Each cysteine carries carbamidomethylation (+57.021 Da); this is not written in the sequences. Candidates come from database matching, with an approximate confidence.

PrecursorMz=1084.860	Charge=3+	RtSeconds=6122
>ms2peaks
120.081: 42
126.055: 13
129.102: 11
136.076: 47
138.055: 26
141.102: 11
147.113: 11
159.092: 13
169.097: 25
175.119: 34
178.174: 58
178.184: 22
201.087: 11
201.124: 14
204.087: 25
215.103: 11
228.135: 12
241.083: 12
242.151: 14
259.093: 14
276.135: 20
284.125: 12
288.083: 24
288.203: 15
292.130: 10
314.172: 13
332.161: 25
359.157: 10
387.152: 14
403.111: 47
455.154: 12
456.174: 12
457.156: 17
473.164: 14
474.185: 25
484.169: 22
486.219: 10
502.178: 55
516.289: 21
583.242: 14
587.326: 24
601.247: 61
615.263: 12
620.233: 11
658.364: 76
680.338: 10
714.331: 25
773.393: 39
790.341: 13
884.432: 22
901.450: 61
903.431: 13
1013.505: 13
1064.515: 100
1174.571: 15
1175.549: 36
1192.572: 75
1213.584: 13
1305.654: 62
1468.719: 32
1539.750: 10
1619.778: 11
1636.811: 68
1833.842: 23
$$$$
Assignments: Imm-F at 120.081, Imm-Y at 136.076, int. PA-CO at 141.102, int. PA at 169.097, y1 at 175.119, int. DV at 215.103, int. NL at 228.135, int. LQ at 242.151, int. FQ at 276.135, int. DPA at 284.125, b3 at 288.083, y2 at 288.203, int. QY at 292.130, int. DVV at 314.172, int. PAY at 332.161, int. GDDV at 387.152, b4 at 403.111, a5 at 474.185, b5-H2O at 484.169, b5 at 502.178, y4 at 516.289, b6-H2O at 583.242, y5 at 587.326, b6 at 601.247, y6 at 658.364, b7 at 714.331, y7 at 773.393, b9 at 884.432, y8 at 901.450, y9 at 1064.515, y10-H2O at 1174.571, y10-NH3 at 1175.549, y10 at 1192.572, y22²⁺ at 1213.584, y11 at 1305.654, y12 at 1468.719, y13 at 1539.750, y14-NH3 at 1619.778, y14 at 1636.811
Rank 1: DGDDVVIIGLFQGDGDPAYLQYQDAANNLR
Conf.: firm, 99%
Share of listed intensity explained: 76%
Bonds covered: 20 of 29
Organism: Mus musculus
Precursor neutral mass: 3251.558 Da

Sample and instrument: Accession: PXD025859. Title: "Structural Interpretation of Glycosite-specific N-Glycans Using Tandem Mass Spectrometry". Sample conditions: organism: Mus musculus; material: brain; treatment: untreated; extract: MAX glycopeptide enrichment. Protein cleavage by trypsin. Acquired on Orbitrap Fusion Lumos with HCD.